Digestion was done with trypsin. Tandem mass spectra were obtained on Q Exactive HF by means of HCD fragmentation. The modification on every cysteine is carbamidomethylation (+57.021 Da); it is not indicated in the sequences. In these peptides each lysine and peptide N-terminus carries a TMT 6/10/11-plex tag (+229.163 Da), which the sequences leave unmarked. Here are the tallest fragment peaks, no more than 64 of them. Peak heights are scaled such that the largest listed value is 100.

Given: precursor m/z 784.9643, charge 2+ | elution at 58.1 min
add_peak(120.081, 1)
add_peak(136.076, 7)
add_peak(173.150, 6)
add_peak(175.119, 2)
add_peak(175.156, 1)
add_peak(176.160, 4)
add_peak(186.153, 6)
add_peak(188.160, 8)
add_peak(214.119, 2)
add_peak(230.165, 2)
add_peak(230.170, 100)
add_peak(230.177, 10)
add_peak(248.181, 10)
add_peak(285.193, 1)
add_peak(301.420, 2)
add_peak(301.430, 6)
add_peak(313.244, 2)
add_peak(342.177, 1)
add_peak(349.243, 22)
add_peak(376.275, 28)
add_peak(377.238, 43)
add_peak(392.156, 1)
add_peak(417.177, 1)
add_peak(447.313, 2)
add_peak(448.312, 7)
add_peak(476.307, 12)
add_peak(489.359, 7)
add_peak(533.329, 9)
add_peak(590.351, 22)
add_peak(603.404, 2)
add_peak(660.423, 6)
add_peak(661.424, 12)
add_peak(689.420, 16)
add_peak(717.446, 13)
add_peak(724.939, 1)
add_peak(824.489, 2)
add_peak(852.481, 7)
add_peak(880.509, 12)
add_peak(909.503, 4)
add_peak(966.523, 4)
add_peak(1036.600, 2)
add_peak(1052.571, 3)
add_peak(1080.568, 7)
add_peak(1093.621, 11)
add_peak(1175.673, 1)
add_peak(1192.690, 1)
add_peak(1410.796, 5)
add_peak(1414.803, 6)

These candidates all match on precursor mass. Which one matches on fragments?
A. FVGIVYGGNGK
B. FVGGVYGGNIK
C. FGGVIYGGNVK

B fits best. Matched b and y ions per candidate: 7 for A, 18 for B and 4 for C.

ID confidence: 99%
Ions assigned:
230.170 → tag ion
377.238 → b1
376.275 → y1
590.351 → b4
349.243 → a1
689.420 → b5
717.446 → y5
476.307 → b2
880.509 → y6
661.424 → a5
1093.621 → y9
533.329 → b3
136.076 → immonium Y
448.312 → a2
489.359 → y2
1080.568 → b9
852.481 → b6
660.423 → y4
966.523 → b8
909.503 → b7
1052.571 → a9
214.119 → int VGG
603.404 → y3
1036.600 → y8
824.489 → a6
120.081 → immonium F
392.156 → int YGGN
1192.690 → y10
342.177 → int GGNI
1175.673 → y10-NH3